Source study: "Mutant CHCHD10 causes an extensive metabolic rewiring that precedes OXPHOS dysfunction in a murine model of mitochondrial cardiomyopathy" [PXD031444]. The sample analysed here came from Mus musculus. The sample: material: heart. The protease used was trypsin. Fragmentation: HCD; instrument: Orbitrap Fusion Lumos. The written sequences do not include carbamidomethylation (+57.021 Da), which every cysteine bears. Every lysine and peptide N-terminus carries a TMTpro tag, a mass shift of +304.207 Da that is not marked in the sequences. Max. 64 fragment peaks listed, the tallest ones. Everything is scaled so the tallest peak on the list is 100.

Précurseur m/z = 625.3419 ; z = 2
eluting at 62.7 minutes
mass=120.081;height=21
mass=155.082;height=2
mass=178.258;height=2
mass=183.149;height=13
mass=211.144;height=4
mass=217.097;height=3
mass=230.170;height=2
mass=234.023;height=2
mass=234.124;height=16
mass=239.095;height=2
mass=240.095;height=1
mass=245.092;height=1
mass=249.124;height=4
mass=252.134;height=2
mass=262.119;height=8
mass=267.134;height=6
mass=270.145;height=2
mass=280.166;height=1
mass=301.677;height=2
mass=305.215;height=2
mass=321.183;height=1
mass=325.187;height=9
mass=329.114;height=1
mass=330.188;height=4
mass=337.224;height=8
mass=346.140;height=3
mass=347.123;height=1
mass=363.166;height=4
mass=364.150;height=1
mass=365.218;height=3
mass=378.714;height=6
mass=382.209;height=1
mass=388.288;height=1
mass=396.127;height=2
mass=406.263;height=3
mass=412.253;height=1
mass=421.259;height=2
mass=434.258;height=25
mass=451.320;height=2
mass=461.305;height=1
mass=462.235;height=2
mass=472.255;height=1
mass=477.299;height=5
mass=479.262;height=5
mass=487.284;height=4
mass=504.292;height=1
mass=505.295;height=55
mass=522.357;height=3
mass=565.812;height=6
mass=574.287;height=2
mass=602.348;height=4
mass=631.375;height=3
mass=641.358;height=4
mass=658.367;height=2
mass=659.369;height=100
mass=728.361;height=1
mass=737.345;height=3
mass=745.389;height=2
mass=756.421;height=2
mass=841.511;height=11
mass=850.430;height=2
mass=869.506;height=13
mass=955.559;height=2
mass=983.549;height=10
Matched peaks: 267.134 -> y2 +FT, 745.389 -> y7, 434.258 -> b1 +E, 505.295 -> b2 +A, 602.348 -> b3 +P, 659.369 -> b4 +G, 756.421 -> b5 +P, 869.506 -> b6 +I, 983.549 -> b7 +N, 249.124 -> y2-H2O, 363.166 -> y3-H2O, 364.150 -> y3-NH3, 574.287 -> y5-NH3, 728.361 -> y7-NH3, 487.284 -> b2-H2O, 641.358 -> b4-H2O, 406.263 -> a1, 477.299 -> a2, 631.375 -> a4, 841.511 -> a6, 955.559 -> a7, 155.082 -> PG internal, 183.149 -> PI-CO internal, 211.144 -> PI internal, 234.124 -> NF-CO internal, 252.134 -> PGP internal, 262.119 -> NF internal, 325.187 -> PIN internal, 365.218 -> PGPI internal, 382.209 -> GPIN internal, 472.255 -> PINF internal, 479.262 -> PGPIN internal, 120.081 -> F immonium, 305.215 -> cleaved tag
Top hit: EAPGPINFT
Probability: 99%
Other contenders: -
Modified residues: only the fixed ones; Matched intensity: 83%; Bond coverage: 7 of 8; Observed mass: 1248.669 Da; Order taken from the database: F8-T9